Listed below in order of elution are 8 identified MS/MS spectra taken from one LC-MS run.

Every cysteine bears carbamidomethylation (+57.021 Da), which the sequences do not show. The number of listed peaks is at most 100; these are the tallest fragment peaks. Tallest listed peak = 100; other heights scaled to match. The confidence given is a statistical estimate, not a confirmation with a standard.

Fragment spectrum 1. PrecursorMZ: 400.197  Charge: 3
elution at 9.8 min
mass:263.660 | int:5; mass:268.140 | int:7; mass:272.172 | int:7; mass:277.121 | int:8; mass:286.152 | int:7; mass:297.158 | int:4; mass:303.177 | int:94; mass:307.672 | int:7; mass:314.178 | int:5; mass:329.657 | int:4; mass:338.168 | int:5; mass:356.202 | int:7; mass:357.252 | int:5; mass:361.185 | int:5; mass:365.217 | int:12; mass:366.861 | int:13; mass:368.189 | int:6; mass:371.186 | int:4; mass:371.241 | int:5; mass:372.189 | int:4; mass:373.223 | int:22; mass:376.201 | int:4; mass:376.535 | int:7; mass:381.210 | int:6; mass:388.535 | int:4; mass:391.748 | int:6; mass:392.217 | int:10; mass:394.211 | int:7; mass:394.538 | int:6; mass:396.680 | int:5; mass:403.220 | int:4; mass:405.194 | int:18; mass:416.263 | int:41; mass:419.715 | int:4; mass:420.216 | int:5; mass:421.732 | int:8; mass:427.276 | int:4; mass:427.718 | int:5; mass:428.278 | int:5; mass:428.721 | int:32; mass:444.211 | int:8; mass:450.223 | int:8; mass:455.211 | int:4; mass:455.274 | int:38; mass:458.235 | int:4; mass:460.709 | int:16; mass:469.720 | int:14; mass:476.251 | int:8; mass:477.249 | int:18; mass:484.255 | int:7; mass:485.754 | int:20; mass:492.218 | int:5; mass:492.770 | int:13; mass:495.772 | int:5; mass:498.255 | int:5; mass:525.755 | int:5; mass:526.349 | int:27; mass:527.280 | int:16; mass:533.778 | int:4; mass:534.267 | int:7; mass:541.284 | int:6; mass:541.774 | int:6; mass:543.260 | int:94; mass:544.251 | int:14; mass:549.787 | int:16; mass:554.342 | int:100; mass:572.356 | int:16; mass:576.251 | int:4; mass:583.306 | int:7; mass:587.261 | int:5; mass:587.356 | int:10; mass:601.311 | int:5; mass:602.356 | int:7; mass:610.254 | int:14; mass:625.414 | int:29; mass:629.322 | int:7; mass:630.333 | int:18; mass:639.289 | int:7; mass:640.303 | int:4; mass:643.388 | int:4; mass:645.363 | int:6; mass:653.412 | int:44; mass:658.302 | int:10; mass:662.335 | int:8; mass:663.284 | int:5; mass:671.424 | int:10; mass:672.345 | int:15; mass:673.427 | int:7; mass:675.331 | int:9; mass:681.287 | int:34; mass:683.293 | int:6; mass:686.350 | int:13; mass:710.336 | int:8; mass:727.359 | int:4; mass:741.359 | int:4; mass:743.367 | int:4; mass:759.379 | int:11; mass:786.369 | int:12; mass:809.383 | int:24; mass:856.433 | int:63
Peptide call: IFEKACSESK
Est. probability: 0.99
Peak identities: y4 (450.223); y5 (610.254); y6 (681.287); y7 (809.383); y7++ (405.194); y8++ (469.720); y9++ (543.260); y6-H2O (663.284); y7-NH3++ (396.680); y8-H2O++ (460.709); b3-H2O (372.189)

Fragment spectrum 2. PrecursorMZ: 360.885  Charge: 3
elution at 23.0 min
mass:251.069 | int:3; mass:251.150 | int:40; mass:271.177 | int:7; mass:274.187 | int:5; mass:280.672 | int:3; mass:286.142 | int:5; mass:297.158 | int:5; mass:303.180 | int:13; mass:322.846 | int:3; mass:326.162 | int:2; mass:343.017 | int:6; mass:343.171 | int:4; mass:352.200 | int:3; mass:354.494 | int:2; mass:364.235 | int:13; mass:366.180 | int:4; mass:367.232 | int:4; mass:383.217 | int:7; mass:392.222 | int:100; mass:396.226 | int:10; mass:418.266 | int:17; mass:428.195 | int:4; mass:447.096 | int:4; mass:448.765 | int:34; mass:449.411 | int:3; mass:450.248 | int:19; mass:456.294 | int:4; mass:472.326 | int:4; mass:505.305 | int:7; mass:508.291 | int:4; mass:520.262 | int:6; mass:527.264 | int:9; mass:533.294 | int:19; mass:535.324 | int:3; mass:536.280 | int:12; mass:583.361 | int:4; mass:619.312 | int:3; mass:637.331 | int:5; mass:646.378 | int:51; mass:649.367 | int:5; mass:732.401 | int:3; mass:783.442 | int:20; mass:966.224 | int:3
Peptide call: ALIHLDGLTK
Est. probability: 0.99
Peak identities: y4 (418.266); y5 (533.294); y6 (646.378); y7 (783.442); y7++ (392.222); y8++ (448.765); y9++ (505.305); y7-H2O++ (383.217); internal IH (251.150); internal LDG (286.142); internal LIH (364.235); internal HLD (366.180)

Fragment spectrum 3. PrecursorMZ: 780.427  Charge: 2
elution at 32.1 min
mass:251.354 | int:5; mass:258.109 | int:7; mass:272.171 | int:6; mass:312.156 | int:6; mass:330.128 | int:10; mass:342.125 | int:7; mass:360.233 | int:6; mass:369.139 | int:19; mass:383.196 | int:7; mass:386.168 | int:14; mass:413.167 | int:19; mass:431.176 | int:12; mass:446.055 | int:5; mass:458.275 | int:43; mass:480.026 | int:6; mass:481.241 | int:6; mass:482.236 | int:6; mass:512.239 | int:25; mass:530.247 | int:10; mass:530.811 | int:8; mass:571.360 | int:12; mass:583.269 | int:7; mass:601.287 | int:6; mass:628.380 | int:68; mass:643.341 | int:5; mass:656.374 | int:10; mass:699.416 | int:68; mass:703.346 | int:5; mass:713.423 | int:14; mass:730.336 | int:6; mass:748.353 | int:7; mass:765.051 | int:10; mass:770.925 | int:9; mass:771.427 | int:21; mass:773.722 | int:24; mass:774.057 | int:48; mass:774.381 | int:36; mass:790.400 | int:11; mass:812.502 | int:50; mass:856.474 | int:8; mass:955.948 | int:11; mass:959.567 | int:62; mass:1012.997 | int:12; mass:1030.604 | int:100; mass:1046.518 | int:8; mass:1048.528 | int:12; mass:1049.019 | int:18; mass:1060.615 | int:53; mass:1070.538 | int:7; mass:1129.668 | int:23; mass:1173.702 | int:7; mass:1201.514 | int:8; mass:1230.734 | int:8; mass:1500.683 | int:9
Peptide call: AEETVAFLAGLPVSR
Est. probability: 0.99
Taxon: Myxococcus xanthus
Peak identities: y4 (458.275); y5 (571.360); y6 (628.380); y7 (699.416); y8 (812.502); y9 (959.567); y10 (1030.604); y11 (1129.668); y12 (1230.734); b3 (330.128); b4 (431.176); b5 (530.247); b6 (601.287); b7 (748.353); b4-H2O (413.167); b5-H2O (512.239); b6-H2O (583.269); b7-H2O (730.336); precursor-H2O++ (771.427)

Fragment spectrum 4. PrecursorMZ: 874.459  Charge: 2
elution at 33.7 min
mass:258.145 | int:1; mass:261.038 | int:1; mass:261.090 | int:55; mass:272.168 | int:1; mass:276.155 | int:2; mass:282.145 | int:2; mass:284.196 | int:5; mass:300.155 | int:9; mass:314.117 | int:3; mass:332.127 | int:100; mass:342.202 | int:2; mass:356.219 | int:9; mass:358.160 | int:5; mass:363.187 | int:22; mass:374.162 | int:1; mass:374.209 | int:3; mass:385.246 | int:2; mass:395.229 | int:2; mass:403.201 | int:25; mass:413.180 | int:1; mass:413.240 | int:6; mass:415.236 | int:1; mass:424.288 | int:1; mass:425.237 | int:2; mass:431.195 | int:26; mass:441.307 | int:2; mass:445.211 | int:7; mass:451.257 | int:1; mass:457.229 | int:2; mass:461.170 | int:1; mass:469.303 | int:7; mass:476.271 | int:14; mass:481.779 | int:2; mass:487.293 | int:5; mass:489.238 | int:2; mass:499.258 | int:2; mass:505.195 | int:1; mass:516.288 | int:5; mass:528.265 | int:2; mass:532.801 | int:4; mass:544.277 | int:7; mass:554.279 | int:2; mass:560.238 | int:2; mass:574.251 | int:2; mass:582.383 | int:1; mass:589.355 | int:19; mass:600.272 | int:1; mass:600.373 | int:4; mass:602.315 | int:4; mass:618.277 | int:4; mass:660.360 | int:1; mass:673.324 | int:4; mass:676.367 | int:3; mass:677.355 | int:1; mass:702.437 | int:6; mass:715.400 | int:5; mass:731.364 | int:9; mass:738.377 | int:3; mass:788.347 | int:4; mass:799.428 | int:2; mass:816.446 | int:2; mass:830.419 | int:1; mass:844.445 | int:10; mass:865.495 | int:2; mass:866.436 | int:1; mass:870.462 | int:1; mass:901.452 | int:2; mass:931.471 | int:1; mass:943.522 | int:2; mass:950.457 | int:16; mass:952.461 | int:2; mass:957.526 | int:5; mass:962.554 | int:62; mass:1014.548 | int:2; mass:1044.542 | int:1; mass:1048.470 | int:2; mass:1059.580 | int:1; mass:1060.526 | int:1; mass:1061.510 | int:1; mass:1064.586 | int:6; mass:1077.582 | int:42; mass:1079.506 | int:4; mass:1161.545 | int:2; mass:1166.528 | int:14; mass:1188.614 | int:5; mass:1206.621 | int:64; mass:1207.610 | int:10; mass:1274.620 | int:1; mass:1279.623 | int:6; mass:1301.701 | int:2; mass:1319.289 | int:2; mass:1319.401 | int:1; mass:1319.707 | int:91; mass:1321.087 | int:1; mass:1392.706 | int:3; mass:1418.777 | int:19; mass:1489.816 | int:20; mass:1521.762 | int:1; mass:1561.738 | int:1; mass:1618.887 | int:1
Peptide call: ILELLSEPDLSTFDR
Est. probability: 0.90
Peak identities: y6 (738.377); y8 (950.457); y9 (1079.506); y10 (1166.528); y11 (1279.623); y12 (1392.706); y13 (1521.762); b3 (356.219); b4 (469.303); b5 (582.383); y9-H2O (1061.510); a4 (441.307)

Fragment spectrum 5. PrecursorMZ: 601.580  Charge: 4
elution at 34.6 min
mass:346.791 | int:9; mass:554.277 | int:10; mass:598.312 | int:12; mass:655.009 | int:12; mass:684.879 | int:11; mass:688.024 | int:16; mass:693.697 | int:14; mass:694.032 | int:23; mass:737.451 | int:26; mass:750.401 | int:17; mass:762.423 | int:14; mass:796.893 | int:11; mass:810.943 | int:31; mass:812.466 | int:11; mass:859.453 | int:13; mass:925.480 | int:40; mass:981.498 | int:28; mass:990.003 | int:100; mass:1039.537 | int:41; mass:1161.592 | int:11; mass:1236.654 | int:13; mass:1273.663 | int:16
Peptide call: VLIVEDNPHIIEMYSYVLKK
Est. probability: 0.90
Peak identities: y6 (737.451); y10 (1273.663); y12++ (762.423); y13++ (810.943); y15++ (925.480); y16++ (990.003); y17++ (1039.537); y11-H2O++ (684.879); y14-NH3++ (859.453); y16-NH3++ (981.498)

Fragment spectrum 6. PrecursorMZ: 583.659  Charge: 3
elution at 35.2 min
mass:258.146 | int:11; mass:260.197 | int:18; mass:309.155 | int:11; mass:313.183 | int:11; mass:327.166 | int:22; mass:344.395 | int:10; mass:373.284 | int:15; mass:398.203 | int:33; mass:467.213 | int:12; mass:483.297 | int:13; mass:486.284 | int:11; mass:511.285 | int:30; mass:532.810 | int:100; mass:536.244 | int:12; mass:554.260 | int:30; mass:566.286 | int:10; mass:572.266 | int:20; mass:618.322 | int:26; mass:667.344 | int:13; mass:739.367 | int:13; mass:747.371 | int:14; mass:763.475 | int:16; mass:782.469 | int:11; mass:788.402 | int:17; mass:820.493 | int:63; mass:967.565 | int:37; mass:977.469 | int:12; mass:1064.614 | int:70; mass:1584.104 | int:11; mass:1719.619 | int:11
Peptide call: SSPQTAIPFGNYLLIK
Est. probability: 0.90
Peak identities: y2 (260.197); y3 (373.284); y6 (763.475); y7 (820.493); y8 (967.565); y9 (1064.614); y9++ (532.810); b6 (572.266); b6-H2O (554.260); b7-H2O (667.344); internal PQT-H2O (309.155); internal PQT (327.166); internal PQTA (398.203); internal PQTAI (511.285)

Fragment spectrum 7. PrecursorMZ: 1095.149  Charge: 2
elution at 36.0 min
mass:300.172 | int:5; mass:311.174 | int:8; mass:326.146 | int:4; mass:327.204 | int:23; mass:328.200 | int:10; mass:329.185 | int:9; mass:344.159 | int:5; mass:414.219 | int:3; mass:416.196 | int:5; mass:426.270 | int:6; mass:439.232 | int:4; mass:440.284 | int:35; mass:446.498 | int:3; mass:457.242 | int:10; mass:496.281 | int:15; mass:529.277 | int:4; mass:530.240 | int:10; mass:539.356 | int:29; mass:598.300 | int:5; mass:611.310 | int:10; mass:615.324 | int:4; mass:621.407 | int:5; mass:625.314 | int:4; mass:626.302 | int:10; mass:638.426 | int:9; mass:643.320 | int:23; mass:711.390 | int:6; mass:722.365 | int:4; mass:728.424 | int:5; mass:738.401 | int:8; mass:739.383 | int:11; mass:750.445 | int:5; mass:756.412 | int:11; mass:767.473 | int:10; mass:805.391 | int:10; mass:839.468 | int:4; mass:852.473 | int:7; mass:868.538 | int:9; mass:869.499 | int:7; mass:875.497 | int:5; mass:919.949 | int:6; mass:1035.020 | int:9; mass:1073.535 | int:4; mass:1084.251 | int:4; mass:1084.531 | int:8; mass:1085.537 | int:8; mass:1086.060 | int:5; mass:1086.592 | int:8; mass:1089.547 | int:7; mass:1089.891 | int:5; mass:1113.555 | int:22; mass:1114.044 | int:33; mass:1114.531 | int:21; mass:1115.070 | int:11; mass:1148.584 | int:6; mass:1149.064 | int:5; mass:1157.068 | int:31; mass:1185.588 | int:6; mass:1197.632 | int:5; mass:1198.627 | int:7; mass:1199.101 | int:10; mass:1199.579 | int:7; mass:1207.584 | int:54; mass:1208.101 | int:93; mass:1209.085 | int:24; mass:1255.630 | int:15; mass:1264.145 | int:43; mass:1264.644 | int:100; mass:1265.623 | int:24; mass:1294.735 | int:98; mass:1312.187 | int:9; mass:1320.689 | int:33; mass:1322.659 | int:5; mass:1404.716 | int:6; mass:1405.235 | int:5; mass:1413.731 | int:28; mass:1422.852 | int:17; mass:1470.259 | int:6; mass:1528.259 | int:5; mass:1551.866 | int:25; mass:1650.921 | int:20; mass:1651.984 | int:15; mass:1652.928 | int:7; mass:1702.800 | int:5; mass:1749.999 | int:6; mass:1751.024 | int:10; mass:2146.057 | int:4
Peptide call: NVILVVEKPSELPLIAEVAR
Est. probability: 0.90
Taxon: Myxococcus xanthus
Peak identities: y8 (868.538); y12 (1294.735); y13 (1422.852); y14 (1551.866); y15 (1650.921); y16 (1749.999); y16++ (875.497); b3 (327.204); b4 (440.284); b5 (539.356); b6 (638.426); b7 (767.473); y3-NH3 (328.200); y4-NH3 (457.242); b6-NH3 (621.407); b7-NH3 (750.445)

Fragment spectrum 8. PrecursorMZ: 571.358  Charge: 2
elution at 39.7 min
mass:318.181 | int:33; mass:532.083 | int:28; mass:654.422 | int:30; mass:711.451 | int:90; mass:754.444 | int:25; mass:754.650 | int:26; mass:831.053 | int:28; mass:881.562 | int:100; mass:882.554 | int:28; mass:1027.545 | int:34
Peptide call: LFGLGPLVLGR
Est. probability: 0.90
Taxon: Myxococcus xanthus
Peak identities: y6 (654.422); y7 (711.451); y9 (881.562); b3 (318.181)

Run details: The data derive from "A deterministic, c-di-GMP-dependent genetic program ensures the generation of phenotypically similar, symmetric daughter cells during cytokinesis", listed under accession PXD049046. The specimen is from Myxococcus xanthus. The sample: material: cells; treatment: biotin 100 µM and cephalexin 35 µg/ml; time: 4 h; medium: 1% CTT liquid medium; extract: streptavidin enrichment of biotinylated proteins, on-bead tryptic digest. The protease used was trypsin. Mass spectrometer: Orbitrap Exploris 480. Fragmentation method: HCD.